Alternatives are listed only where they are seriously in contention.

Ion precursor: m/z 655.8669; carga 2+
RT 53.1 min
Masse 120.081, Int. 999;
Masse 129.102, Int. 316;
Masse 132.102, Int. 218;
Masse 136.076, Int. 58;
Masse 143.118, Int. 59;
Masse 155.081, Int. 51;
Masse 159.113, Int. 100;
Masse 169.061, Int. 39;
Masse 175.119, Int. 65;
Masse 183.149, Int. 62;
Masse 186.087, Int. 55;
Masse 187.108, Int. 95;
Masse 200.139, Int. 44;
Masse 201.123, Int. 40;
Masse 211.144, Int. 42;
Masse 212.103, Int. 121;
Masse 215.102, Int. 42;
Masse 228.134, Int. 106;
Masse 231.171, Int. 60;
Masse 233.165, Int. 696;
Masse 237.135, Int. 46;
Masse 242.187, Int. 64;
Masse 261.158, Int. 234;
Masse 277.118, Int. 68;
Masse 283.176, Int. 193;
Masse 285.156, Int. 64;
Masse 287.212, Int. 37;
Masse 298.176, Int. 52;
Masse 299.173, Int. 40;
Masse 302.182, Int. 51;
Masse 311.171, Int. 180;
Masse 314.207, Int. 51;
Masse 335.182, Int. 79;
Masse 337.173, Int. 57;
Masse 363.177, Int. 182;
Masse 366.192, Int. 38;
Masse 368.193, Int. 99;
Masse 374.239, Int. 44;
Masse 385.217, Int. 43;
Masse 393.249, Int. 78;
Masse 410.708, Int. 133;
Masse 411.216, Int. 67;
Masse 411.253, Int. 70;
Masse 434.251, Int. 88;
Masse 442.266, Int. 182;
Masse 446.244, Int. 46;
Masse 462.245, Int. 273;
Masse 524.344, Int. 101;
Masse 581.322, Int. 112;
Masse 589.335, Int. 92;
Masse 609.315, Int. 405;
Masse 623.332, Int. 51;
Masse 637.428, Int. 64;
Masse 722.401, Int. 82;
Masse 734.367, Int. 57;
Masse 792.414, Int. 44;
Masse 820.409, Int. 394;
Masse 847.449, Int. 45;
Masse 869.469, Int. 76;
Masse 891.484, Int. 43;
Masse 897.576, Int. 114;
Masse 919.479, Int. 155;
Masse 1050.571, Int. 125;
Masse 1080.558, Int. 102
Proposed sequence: FLPGAHVFPGGVL
Estimated confidence: 99%
Alternative assignments: n/a
Modified residues: none; Elemental formula: C65H95N15O14; Error: +0.7 ppm; Cleavages seen: 6 of 12; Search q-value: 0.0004; Protein: Acyl-coenzyme A diphosphatase NUDT19 (Nudt19, P11930); Position in protein: 40-52; Organism: Mus musculus; Termini: one end was not made by the enzyme; Order not shown by the fragments: F1-L2, P3-H6, P9-G11
Fragment matches:
- 132.102: y1
- 231.171: y2
- 442.266: y5
- 589.335: y6
- 1050.571: y11
- 261.158: b2
- 623.332: b6
- 722.401: b7
- 869.469: b8
- 1080.558: b11
- 581.322: b12-H2O(2+)
- 233.165: a2
- 212.103: int PGG
- 311.171: int PGGV
- 363.177: int PGAH
- 462.245: int PGAHV
- 609.315: int PGAHVF
- 120.081: F immonium

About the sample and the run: The sample comes from Mus musculus. The sample: material: kidney mitochondrial membranes; genotype: wild type; health: healthy; time: age 4-5 weeks. The protein sample was treated with trypsin for digestion. Measured on Q Exactive HF (HCD).